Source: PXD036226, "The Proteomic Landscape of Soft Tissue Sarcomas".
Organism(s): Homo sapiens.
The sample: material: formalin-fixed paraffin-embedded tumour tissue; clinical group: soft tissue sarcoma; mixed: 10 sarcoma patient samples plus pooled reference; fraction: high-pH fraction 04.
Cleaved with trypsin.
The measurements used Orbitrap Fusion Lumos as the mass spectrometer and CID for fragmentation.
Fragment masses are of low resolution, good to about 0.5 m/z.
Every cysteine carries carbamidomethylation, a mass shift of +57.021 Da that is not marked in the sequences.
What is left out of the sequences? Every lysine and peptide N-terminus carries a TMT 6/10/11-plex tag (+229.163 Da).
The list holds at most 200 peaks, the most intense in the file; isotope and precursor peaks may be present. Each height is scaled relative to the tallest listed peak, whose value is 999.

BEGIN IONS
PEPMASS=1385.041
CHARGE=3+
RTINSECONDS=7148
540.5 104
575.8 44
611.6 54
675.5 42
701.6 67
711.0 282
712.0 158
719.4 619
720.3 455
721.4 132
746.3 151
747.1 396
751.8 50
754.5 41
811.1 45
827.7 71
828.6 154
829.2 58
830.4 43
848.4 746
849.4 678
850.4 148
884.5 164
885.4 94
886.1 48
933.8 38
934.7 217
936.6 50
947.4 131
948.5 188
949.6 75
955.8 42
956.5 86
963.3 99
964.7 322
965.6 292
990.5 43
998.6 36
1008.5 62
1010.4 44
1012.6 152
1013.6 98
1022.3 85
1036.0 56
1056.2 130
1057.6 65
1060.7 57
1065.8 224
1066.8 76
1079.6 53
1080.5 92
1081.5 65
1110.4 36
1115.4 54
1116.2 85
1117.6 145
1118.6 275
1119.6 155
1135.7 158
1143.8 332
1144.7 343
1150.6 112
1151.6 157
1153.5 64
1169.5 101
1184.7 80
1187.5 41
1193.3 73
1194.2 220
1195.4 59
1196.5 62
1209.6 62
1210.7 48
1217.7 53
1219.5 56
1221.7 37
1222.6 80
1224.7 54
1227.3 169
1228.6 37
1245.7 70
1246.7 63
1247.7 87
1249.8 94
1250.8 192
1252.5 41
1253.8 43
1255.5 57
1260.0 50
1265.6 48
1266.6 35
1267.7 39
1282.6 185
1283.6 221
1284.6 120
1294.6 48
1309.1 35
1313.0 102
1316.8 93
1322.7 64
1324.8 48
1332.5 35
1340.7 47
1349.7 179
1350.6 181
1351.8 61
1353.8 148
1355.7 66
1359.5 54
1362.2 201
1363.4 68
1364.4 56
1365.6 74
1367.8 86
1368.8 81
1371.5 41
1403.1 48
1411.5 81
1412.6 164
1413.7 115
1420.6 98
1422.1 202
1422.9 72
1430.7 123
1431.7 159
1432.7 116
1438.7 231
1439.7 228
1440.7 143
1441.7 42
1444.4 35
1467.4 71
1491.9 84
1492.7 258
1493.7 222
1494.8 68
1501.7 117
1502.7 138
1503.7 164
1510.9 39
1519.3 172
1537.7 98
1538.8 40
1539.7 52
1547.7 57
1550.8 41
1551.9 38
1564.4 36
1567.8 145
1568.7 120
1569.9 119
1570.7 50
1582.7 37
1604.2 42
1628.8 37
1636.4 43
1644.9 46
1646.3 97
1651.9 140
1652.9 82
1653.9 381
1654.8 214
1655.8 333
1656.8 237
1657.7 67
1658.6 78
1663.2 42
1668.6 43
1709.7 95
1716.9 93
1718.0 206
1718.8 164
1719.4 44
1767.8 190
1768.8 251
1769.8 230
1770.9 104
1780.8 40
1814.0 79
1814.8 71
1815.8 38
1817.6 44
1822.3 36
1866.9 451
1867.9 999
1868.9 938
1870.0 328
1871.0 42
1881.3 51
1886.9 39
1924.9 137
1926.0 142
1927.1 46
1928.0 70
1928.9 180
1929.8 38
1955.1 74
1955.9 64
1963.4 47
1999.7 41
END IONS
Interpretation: ALCGFTEAAAQ[+0.9840]AAYLVGVSDPNSQAGQQGLVEPTQFAR
Posterior probability: 0.25
Close rivals: ALCGFTEAAAQAAYLVGVSDPNSQAGQQGLVEPTQFAR via the M+1 peak (confidence 0.25)
Neutral mass: 4152.101 Da
Assigned peaks for the leading candidate:
719.4 y6
848.4 y7
947.4 y8
1117.6 y10
1245.7 y11
1430.7 y13
1501.7 y14
1716.9 y16
1928.0 y18
964.7 y18²⁺
1022.3 y19²⁺
1065.8 y20²⁺
1143.8 y22²⁺
1249.8 y24²⁺
1502.7 y29²⁺
1537.7 y30²⁺
1008.5 b7
1079.6 b8
1150.6 b9
1221.7 b10
1350.6 b11
1492.7 b13
747.1 b13²⁺
1655.8 b14
1768.8 b15
1867.9 b16
1924.9 b17
1056.2 b19²⁺
1362.2 b25²⁺
1718.0 b32²⁺
1228.6 y11-NH3
1355.7 y12-H2O
990.5 b7-H2O
1246.7 y11 13C
1351.8 b11 13C
1493.7 b13 13C
1656.8 b14 13C
1769.8 b15 13C
1868.9 b16 13C
1926.0 b17 13C